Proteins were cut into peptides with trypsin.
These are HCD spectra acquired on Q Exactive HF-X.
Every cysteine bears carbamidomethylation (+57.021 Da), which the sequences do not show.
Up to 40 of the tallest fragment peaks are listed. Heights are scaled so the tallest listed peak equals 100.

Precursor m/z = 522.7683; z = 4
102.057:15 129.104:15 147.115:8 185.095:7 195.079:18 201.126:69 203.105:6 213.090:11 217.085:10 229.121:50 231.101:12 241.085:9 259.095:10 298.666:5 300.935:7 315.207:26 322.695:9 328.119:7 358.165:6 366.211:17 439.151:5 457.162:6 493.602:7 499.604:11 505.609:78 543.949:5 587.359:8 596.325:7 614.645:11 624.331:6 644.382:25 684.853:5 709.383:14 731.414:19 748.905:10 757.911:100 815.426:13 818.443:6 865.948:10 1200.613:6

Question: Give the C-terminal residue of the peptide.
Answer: Lysine (K).

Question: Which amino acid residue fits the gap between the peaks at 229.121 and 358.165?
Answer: The step is 129.044; glutamate (E) has residue mass 129.043 and matches it.

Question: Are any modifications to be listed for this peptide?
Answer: None.

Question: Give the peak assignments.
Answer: {"y1": 147.115, "y3": 315.207, "y6": 587.359, "y7": 644.382, "y7^2": 322.695, "y8": 731.414, "y8^2": 366.211, "y9": 818.443, "y13^2": 624.331, "y15^2": 709.383, "y16^2": 757.911, "y16^3": 505.609, "y17^2": 815.426, "y17^3": 543.949, "y18^2": 865.948, "b2": 229.121, "b3": 358.165, "y1-H2O": 129.104, "y16-H2O^2": 748.905, "a2": 201.126, "DP-CO internal": 185.095, "ET-CO internal": 203.105, "DP internal": 213.090, "TD internal": 217.085, "ET internal": 231.101, "EE-H2O internal": 241.085, "EE internal": 259.095, "PGIRGD internal": 596.325, "imm(E)": 102.057}

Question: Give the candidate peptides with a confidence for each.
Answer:
  VEETDPGIRGDTSSGGSKPAK - 99%

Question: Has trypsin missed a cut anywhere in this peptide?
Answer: Missed cleavage count: 1; located after R9.

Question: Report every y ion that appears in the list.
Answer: y1, y3, y6, y7, y8, y9, y13, y15, y16, y17 and y18.